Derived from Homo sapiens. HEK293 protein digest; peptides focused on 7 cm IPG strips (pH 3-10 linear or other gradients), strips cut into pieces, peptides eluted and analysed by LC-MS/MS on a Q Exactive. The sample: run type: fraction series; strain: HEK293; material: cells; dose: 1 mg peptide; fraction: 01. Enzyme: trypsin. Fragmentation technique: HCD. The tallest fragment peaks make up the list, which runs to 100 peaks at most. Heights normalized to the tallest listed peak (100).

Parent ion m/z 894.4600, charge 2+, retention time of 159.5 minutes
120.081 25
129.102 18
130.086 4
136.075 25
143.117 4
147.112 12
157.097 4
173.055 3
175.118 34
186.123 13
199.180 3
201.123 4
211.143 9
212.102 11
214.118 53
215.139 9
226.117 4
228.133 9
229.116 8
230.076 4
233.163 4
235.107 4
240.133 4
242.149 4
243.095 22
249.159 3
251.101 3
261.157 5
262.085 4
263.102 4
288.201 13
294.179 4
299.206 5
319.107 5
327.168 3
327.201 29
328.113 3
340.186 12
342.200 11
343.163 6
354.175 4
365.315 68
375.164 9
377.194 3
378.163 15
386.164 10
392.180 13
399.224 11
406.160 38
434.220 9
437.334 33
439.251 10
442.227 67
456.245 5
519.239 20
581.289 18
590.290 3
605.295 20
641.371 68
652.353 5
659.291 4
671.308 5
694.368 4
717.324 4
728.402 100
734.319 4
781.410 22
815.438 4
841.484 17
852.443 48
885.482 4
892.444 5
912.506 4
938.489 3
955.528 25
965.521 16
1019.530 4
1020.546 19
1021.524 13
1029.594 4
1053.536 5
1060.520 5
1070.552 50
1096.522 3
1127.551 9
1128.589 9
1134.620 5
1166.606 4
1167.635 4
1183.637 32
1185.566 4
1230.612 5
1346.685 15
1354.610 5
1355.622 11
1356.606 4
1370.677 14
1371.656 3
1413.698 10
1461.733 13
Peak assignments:
imm Y 136.08
y1 175.12
a2 186.12
int. IS 201.12
b2 214.12
int. PQ 226.12
int. NI 228.13
int. LD 229.12
int. DN 230.08
int. QI 242.15
y2 288.20
a3 299.21
b3 327.20
int. ILD 342.20
int. PQQ 354.18
int. LDY 392.18
b4 442.23
int. LDNI 456.25
b5 605.30
y5 641.37
y6 728.40
y7 841.48
y8 955.53
y9-NH3 1053.54
b9 1060.52
y9 1070.55
y10-NH3 1166.61
y10 1183.64
y12 1461.73
Rank 1: (+43.01)-GILDYLDNISPQQIR (near certain)
Molecular formula: C78H126N22O26
Share of listed intensity explained: 47%
Source protein: Fanconi anemia group D2 protein (FANCD2, Q9BXW9)
Location: 516-530
Species: Homo sapiens
Precursor neutral mass: 1786.905 Da
Residues whose order the peaks leave open: G1-I2, P11-Q13